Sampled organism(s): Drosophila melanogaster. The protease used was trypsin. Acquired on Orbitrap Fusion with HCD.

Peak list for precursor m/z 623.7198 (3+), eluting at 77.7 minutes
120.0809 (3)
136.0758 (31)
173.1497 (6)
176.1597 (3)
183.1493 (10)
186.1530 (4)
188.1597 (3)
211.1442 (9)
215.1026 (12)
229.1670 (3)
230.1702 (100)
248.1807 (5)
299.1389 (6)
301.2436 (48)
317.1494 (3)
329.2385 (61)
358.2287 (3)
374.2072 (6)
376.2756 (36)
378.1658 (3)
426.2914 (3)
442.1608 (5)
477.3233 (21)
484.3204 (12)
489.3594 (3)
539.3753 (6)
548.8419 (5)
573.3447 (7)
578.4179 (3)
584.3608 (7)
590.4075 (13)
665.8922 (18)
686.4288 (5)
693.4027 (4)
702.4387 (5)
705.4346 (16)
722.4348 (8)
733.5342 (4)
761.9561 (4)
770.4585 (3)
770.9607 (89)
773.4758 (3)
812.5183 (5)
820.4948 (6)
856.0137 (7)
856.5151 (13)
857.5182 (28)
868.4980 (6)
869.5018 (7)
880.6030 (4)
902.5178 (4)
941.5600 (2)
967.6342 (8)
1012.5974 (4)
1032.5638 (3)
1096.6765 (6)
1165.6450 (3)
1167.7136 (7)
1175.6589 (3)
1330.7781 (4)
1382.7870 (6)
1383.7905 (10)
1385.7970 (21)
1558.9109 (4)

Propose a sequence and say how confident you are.
  [+229.1629]-VPLYAESFK[+229.1629]K[+229.1629]	very strong

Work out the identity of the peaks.
  230.1702 intact tag
  770.9607 y9++
  329.2385 b1
  301.2436 a1
  376.2756 y1
  136.0758 Imm-Y
  665.8922 y7++
  484.3204 y4++
  183.1493 internal PL-CO
  211.1442 internal PL
  722.4348 y8++
  967.6342 y4
  584.3608 y6++
  1167.7136 y6
  1096.6765 y5
  539.3753 b3
  374.2072 internal PLY
  702.4387 b4
  548.8419 y5++
  733.5342 y2
  1330.7781 y7
  761.9561 y9-H2O++
  880.6030 y3
  902.5178 b6
  773.4758 b5
  426.2914 b2
  120.0809 Imm-F